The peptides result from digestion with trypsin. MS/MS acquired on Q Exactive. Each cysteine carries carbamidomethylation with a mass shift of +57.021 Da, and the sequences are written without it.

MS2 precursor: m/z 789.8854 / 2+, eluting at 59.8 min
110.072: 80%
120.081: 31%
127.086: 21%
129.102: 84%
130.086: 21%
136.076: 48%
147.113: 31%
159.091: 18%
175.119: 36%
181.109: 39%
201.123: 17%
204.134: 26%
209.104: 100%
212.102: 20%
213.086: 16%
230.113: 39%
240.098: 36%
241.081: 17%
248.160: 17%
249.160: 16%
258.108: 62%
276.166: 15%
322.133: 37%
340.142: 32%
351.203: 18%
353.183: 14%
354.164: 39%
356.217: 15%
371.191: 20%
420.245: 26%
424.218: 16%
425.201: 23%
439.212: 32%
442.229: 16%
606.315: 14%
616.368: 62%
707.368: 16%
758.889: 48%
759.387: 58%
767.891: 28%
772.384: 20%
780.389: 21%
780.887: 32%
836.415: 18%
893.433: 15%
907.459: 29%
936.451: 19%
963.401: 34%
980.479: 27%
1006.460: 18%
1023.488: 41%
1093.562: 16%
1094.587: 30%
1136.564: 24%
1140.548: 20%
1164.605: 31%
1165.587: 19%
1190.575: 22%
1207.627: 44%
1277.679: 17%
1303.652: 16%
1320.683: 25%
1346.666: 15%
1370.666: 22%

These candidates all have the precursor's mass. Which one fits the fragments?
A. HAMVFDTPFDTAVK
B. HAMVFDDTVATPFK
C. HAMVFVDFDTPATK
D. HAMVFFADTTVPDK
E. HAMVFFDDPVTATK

E, i.e. HAMVFFDDPVTATK. Matched b and y ions by option: 6 for A, 6 for B, 7 for C, 6 for D and 10 for E.

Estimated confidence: 99%
Fragment ions: imm H at 110.072, imm F at 120.081, y1-H2O at 129.102, y1-NH3 at 130.086, y1 at 147.113, a2 at 181.109, b2 at 209.104, y2 at 248.160, b3-H2O at 322.133, b3 at 340.142, y4 at 420.245, b4 at 439.212, y6 at 616.368, p-H2O 2+ at 780.887, b8 at 963.401, y10 at 1140.548, y12 at 1370.666